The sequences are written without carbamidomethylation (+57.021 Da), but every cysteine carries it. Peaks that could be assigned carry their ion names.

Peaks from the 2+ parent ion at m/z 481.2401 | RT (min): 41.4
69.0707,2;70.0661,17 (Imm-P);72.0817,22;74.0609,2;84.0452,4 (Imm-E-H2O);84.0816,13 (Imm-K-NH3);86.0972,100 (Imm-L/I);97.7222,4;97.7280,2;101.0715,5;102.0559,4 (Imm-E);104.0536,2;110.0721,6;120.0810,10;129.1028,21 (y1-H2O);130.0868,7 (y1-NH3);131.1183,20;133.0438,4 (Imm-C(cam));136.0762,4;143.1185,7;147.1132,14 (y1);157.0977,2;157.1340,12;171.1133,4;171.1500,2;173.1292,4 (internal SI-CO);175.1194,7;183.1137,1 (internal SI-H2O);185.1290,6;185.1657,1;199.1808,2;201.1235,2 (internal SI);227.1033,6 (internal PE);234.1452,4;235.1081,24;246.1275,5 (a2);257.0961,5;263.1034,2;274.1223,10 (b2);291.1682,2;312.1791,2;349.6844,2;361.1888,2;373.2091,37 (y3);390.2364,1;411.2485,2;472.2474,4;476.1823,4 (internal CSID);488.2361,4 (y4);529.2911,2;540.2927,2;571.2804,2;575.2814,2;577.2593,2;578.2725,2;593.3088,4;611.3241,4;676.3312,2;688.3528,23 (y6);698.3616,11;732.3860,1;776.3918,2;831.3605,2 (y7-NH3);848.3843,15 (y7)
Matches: {"ICSIDPEK": "99%"}
Calculated mass: 960.4586 Da
Mass error: +7.3 ppm
Intensity explained: 59%
Backbone bonds with an ion: 5 of 7
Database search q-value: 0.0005
Taxon: Nematostella vectensis
Neutral mass: 960.466 Da
Order not shown by the fragments: S3-I4, P6-E7

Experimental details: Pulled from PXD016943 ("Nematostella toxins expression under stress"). The sample derives from Nematostella vectensis. Three female polyps per tube frozen in liquid nitrogen, lysed in 8 M urea/400 mM ammonium bicarbonate, centrifuged, BCA assay; 10 µg protein analysed by LC-MS/MS on Q Exactive Plus, label-free quantification, technical triplicates. The sample: material: whole polyps (3 females pooled); strain: North Carolina population; treatment: control (20 °C, normal conditions). Protease used: trypsin. Fragmentation was carried out by HCD.